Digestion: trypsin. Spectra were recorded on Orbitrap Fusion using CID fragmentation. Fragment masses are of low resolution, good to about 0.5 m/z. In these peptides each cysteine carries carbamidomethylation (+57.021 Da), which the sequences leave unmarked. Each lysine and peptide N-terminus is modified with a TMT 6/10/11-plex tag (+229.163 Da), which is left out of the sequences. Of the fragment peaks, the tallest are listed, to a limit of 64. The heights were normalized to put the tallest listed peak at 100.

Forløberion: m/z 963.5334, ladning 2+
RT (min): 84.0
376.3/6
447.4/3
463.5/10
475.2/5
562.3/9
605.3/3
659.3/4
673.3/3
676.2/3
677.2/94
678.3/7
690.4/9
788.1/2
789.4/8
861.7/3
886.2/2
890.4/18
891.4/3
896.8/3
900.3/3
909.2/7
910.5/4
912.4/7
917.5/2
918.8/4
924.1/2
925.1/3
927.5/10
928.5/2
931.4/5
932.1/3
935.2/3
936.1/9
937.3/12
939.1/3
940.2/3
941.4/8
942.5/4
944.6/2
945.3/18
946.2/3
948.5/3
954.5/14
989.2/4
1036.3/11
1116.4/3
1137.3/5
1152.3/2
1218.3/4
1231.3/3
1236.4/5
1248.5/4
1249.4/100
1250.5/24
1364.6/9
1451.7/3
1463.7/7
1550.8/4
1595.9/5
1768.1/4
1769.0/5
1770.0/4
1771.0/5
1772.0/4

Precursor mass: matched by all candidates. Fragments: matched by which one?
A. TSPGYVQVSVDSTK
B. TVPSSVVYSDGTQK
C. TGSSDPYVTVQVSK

TGSSDPYVTVQVSK, option C. Matched b and y ions by option: 4 for A, 4 for B and 20 for C.

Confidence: near certain
Ion assignments: y1+ (376.3) | y2+ (463.5) | b3+ (475.2) | y3+ or b4+ (562.3) | b5-H2O+ (659.3) | y4-NH3+ (673.3) | b5+ (677.2) | b5+ isotope (678.3) | y4+ (690.4) | y5+ (789.4) | y6+ (890.4) | y6+ isotope (891.4) | b7+ (937.3) | precursor-H2O++ (954.5) | b8+ (1036.3) | b9+ (1137.3) | b10+ (1236.4) | y9+ (1249.4) | y9+ isotope (1250.5) | y10+ or b11+ (1364.6) | y11+ (1451.7) | b12+ (1463.7) | b13+ (1550.8) | y13+ (1595.9)